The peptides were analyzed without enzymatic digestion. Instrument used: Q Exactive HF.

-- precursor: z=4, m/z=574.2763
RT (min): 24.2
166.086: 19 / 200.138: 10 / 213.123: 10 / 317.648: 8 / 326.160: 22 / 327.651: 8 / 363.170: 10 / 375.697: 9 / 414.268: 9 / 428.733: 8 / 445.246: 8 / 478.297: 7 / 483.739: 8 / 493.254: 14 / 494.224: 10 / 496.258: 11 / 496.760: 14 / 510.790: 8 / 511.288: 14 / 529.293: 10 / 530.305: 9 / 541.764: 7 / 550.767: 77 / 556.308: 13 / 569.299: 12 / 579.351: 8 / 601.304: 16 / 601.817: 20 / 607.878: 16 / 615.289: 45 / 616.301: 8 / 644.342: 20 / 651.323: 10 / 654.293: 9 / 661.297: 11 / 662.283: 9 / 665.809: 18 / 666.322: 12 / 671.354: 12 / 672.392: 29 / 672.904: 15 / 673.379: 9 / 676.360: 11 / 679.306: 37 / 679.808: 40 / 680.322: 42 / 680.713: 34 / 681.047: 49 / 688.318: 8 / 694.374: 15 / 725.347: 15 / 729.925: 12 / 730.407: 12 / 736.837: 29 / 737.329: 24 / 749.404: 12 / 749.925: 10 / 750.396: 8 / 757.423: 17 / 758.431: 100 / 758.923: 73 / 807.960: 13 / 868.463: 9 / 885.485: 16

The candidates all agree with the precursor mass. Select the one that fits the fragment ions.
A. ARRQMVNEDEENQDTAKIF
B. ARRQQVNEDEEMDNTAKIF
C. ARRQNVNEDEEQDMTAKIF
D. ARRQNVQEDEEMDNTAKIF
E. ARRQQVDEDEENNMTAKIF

A
b and y ions matched in the spectrum: 10 for A, 3 for B, 4 for C, 3 for D and 3 for E.

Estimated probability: 0.99
Labelled peaks: 166.09 = y(1); 414.27 = int TAKI; 428.73 = b(7)^2; 478.30 = y(4); 493.25 = b(8)^2; 541.76 = b(9)-18^2; 550.77 = b(9)^2; 579.35 = y(5); 615.29 = b(10)^2; 676.36 = y(6)-18; 679.81 = b(11)^2; 694.37 = y(6); 736.84 = b(12)^2